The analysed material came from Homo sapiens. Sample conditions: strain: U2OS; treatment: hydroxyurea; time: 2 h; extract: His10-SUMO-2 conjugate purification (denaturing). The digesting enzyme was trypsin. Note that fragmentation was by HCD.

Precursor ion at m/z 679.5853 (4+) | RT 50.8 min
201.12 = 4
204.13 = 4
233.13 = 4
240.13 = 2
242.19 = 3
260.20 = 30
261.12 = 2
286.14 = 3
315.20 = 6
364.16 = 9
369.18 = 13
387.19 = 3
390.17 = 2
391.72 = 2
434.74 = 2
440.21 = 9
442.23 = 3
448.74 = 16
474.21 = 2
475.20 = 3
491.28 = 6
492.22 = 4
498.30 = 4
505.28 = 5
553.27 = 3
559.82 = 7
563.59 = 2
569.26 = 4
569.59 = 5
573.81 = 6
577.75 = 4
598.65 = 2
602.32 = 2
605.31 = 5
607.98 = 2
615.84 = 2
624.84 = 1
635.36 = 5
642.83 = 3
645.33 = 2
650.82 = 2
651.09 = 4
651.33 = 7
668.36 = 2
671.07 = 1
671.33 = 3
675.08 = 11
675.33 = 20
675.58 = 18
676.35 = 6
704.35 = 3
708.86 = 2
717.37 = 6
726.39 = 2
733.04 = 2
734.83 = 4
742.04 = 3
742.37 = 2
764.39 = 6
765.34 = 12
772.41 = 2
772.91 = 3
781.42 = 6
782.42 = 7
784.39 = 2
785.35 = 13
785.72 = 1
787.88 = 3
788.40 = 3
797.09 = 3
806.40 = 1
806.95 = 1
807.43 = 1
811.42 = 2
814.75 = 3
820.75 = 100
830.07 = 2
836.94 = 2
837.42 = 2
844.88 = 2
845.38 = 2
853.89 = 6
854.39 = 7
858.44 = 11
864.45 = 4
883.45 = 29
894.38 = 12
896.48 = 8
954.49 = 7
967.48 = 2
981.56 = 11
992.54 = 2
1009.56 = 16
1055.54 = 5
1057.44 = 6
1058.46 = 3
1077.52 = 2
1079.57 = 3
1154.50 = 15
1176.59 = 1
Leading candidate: DLIRHFNIHTGEKPYEC[+57.0215]LQC[+57.0215]GK
Assignment confidence: confident
Other contenders: n/a
Modifications: carbamidomethylation on C17 and carbamidomethylation on C20; Molecular formula: C118H183N35O35S2; From protein: Zinc finger protein 460 (ZNF460, Q14592); Precursor neutral mass: 2714.312 Da; Residues the ladder does not order: L2-R4, G11-E12, G21-K22
Fragment annotation:
204.13  y2
364.16  y3
492.22  y4
605.31  y5
765.34  y6
894.38  y7
1057.44  y8
1154.50  y9
577.75  y9²⁺
734.83  y12²⁺
785.35  y13²⁺
853.89  y14²⁺
569.59  y14³⁺
650.82  y21⁴⁺
498.30  b4
635.36  b5
782.42  b6
391.72  b6²⁺
896.48  b7
448.74  b7²⁺
1009.56  b8
505.28  b8²⁺
573.81  b9²⁺
717.37  b12²⁺
781.42  b13²⁺
607.98  b15³⁺
704.35  b17³⁺
742.04  b18³⁺
1176.59  b19²⁺
474.21  y4-H2O
475.20  y4-NH3
844.88  y14-H2O²⁺
845.38  y14-NH3²⁺
992.54  b8-NH3
708.86  b12-NH3²⁺
772.41  b13-H2O²⁺
772.91  b13-NH3²⁺
967.48  b16-NH3²⁺
201.12  a2
981.56  a8
675.08  p-H2O⁴⁺
675.33  p-NH3⁴⁺
390.17  internal PYE
675.58  p-NH3⁴⁺ 13C
854.39  y14²⁺ 13C